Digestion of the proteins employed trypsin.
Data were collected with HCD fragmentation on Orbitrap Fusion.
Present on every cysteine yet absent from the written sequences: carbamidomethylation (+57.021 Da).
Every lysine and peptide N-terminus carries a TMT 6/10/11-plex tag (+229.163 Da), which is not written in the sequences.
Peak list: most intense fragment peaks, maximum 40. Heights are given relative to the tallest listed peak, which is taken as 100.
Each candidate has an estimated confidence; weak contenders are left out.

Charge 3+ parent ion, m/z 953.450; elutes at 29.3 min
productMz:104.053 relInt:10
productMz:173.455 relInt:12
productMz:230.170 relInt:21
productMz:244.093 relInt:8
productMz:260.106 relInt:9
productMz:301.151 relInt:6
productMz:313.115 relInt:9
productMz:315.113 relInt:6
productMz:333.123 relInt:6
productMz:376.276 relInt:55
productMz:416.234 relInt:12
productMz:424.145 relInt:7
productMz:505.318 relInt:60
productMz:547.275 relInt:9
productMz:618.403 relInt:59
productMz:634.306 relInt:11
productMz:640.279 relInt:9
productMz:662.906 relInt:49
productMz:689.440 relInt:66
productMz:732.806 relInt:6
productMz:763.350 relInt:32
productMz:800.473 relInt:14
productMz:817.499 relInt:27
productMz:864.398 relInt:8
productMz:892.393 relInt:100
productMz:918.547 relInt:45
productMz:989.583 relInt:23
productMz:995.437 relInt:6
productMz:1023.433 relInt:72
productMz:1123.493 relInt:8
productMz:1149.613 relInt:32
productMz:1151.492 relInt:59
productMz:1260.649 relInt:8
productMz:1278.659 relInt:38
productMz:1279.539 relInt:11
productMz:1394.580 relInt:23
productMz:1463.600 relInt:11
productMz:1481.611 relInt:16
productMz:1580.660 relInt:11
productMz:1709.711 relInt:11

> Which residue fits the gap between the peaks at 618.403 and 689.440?
Gap of 71.037 observed, consistent with residue mass 71.037 for alanine (A).

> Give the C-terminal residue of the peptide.
Lysine [K].

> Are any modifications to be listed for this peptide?
None.

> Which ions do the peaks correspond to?
  376.276 y1 +K
  505.318 y2 +E
  618.403 y3 +L
  689.440 y4 +A
  817.499 y5 +Q
  918.547 y6 +T
  989.583 y7 +A
  1149.613 y8 +C
  1278.659 y9 +E
  416.234 b2 +AD
  547.275 b3 +M
  634.306 b4 +S
  763.350 b5 +E
  892.393 b6 +E
  1023.433 b7 +M
  1151.492 b8 +Q
  1279.539 b9 +Q
  1394.580 b10 +D
  1481.611 b11 +S
  1709.711 b13 +VE
  800.473 y5-17
  1260.649 y9-18
  1463.600 b11-18
  864.398 a6
  995.437 a7
  1123.493 a8
  244.093 internal-QD
  260.106 internal-MQ
  301.151 internal-ATQ
  315.113 internal-CAT-18
  333.123 internal-CAT
  104.053 immonium M
  230.170 whole tag

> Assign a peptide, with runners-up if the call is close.
1. ADMSEEMQQDSVECATQALEK (0.99)